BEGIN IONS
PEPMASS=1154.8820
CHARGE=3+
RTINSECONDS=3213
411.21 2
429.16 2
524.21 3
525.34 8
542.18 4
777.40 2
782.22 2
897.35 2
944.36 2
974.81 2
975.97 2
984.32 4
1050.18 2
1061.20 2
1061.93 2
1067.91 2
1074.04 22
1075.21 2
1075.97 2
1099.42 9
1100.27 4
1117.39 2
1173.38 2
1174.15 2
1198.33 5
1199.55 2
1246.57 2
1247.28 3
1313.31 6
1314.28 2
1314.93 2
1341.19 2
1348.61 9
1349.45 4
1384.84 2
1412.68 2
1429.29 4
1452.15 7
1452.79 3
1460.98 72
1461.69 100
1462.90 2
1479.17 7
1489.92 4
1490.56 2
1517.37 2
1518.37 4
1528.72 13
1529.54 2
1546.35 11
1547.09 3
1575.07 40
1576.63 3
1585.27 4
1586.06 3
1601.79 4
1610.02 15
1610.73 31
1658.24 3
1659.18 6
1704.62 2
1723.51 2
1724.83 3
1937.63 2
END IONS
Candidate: [Carbamidomethyl]-SVAGGLPGAGFYGPKNDLEDFDVDSDFEVLM[Oxidation]K
Match probability: 50%
Alternative assignments: none found
Annotated peaks: 411.21: b5-H2O, 429.16: b5, 524.21: b6-H2O, 542.18: b6, 897.35: y7, 944.36: b19^2, 984.32: y8, 1074.04: y30^3, 1099.42: y9, 1100.27: y9 isotope, 1198.33: y10, 1246.57: y21^2, 1313.31: y11, 1314.28: y11 isotope, 1348.61: y23^2, 1412.68: y25^2, 1452.15: y26-H2O^2, 1460.98: y26^2, 1479.17: b28^2, 1528.72: b29^2, 1546.35: y28^2, 1575.07: y29^2, 1585.27: b30^2, 1610.73: y30^2, 1704.62: y14

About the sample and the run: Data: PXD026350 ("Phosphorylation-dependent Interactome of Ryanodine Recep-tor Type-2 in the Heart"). Sample organism: Mus musculus. Recorded for this sample: material: heart ventricle lysate. The sample was digested using trypsin. The fragmentation method was CID, and the measurements were made on LTQ Orbitrap Discovery. MS2 resolution: low (0.5 m/z tolerance).